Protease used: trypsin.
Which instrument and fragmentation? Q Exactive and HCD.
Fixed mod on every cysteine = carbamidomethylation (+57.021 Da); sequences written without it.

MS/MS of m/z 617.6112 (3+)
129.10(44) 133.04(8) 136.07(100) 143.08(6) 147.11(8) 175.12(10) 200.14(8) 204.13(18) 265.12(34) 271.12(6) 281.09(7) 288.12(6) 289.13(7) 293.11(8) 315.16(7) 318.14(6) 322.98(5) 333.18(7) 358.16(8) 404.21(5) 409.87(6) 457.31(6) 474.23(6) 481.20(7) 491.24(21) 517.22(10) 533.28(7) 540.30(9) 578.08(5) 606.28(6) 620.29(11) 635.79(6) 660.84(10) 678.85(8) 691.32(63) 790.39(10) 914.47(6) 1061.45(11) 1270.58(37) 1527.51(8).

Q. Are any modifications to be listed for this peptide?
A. Negative.

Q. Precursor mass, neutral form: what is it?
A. It comes to 1849.812 Da, via (m/z − 1.00728) × 3.

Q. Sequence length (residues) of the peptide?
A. 16 residues long.

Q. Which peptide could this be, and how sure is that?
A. {"YECKPGYYVAESAEGK": "99%"}

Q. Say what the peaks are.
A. y1-18 (129.10) | imm. C(cam) (133.04) | imm. Y (136.07) | y1 (147.11) | y2 (204.13) | a2 (265.12) | int AES (288.12) | int CK (289.13) | b2 (293.11) | y3-18 (315.16) | int PGY (318.14) | y3 (333.18) | y4 (404.21) | int PGYY (481.20) | y5 (491.24) | y6 (620.29) | y12(2+) (635.79) | y7 (691.32) | y8 (790.39) | b8 (1061.45) | y12 (1270.58)